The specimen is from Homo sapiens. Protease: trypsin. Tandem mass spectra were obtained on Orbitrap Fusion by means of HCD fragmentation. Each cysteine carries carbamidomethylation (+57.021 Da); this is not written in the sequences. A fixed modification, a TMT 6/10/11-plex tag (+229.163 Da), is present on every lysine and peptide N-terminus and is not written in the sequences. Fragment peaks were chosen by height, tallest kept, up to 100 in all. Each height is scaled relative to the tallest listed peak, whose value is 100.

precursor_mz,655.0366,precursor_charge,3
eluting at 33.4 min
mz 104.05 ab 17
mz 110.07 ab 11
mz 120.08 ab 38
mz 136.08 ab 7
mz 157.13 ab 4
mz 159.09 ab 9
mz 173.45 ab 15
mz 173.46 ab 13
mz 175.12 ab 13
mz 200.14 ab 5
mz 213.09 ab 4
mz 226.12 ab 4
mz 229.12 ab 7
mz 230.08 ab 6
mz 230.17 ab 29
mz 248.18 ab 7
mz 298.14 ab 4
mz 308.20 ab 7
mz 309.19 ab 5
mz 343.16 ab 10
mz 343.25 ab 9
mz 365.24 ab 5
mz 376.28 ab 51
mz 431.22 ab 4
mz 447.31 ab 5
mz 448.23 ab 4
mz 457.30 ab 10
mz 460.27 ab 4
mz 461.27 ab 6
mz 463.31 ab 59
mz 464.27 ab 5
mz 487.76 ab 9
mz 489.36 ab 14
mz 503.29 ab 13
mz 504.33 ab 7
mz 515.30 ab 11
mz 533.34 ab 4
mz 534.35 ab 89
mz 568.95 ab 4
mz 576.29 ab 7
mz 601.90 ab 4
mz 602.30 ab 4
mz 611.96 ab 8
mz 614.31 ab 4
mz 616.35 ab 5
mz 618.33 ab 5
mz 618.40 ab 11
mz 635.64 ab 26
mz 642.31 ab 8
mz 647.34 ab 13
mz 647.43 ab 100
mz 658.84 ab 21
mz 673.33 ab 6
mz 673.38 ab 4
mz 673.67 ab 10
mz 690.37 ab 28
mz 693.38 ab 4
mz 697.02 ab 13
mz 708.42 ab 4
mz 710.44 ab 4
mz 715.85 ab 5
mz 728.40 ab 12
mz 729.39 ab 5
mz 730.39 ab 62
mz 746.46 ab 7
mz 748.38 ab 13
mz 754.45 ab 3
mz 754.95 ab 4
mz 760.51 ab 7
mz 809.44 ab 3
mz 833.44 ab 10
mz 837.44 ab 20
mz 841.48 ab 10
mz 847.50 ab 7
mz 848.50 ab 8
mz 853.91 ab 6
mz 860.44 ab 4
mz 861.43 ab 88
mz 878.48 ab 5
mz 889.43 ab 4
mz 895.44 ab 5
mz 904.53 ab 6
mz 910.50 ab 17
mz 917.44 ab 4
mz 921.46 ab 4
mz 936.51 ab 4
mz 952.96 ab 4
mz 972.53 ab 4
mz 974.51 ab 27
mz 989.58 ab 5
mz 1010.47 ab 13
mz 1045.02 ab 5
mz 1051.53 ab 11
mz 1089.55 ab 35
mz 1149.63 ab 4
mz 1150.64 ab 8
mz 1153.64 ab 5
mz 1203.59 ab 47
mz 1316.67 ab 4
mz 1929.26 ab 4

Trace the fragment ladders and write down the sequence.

At charge 3+, a precursor m/z of 655.0366 gives a neutral mass of 1962.088 Da.

y fragments, read from the C-terminus, starting with one water and one proton (19.018):
y1 376.28: +357.26 = K(+229.16)
y2 463.31: +87.03 = S
y3 534.35: +71.04 = A
y4 647.43: +113.08 = L/I
y5 760.51: +113.08 = L/I
y7 989.58: +229.07 = possibly D + N (order not shown)
From the final y ion to the whole peptide (MH+): 973.52 = a gap of unknown composition

Series: b; read from: N-terminus; start: a proton (1.007):
b1 343.25: +342.24 = L/I with the terminal +229.16
b3 515.30: +172.05 = possibly D + G (order not shown)
b4 616.35: +101.05 = T
b5 673.38: +57.03 = G
b6 730.39: +57.01 = G
b7 861.43: +131.04 = M
b8 974.51: +113.08 = L/I
b9 1089.55: +115.04 = D
b10 1203.59: +114.04 = N
b11 1316.67: +113.08 = L/I

Together the steps give L[gap 172.05]TGGMLDNLLASK, with each open stretch written as its mass. Any L could be I.

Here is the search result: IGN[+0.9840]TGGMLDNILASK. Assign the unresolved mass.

GN[+0.9840] weighs 172.048, for the gap of 172.05.
Calculated mass 1962.086 Da; observed 1962.088 Da.

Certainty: firm, 98%
Fragment ions: 104.05 [immonium M] | 229.12 [internal-LD] | 230.08 [internal-DN] | 230.17 [whole tag] | 343.16 [internal-LDN] | 343.25 [b1] | 376.28 [y1] | 463.31 [y2] | 515.30 [b3] | 534.35 [y3] | 616.35 [b4] | 647.43 [y4] | 673.38 [b5] | 730.39 [b6] | 760.51 [y5] | 833.44 [a7] | 861.43 [b7] | 974.51 [b8] | 989.58 [y7] | 1089.55 [b9] | 1203.59 [b10] | 1316.67 [b11]